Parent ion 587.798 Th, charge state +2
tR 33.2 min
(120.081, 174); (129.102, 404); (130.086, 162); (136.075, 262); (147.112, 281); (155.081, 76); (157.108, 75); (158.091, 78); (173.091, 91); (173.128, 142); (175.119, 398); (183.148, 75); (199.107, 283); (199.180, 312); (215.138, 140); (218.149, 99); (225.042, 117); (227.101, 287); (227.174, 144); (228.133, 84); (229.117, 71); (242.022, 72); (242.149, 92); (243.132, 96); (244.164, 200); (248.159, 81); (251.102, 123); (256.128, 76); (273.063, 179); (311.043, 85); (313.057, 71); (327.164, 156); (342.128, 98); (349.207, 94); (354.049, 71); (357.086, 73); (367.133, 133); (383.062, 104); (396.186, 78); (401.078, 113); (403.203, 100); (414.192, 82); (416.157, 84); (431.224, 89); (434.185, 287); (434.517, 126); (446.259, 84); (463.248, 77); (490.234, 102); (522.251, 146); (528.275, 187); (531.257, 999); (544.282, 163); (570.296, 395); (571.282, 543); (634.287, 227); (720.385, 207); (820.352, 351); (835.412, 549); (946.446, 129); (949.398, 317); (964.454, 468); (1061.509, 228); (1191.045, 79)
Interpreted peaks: 129.102 is y(1)-H2O; 130.086 is y(1)-NH3; 147.112 is y(1); 183.148 is a(2); 248.159 is y(2); 342.128 is PED internal; 349.207 is y(3); 463.248 is y(4); 522.251 is y(10)-H2O^2+; 531.257 is y(10)^2+; 720.385 is y(7); 835.412 is y(8); 946.446 is y(9)-H2O; 964.454 is y(9); 1061.509 is y(10)
ID: IPEDGSLNTTK (confidence 99%)
Mods: none | Molecular formula: C49H83N13O20 | Calculated monoisotopic mass: 1173.5877 Da | Bond coverage: 8 of 10 | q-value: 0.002 | Observed mass: 1173.581 Da | Order not shown by the fragments: G5-L7

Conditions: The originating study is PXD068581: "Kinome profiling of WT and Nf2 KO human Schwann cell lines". The sample is from Homo sapiens. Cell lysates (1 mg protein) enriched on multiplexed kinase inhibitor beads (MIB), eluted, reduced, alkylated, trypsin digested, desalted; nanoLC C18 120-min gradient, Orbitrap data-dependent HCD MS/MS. Experimental condition: strain: hTERT ipn02.3 2lambda Schwann cell line; material: cultured Schwann cells; genotype: NF2 knockout; clone: NF2 knockout clone 3; medium: DMEM with 10% fetal bovine serum; extract: multiplexed kinase inhibitor bead (MIB) enrichment. The digesting enzyme was trypsin. Instrument: Q Exactive HF, HCD.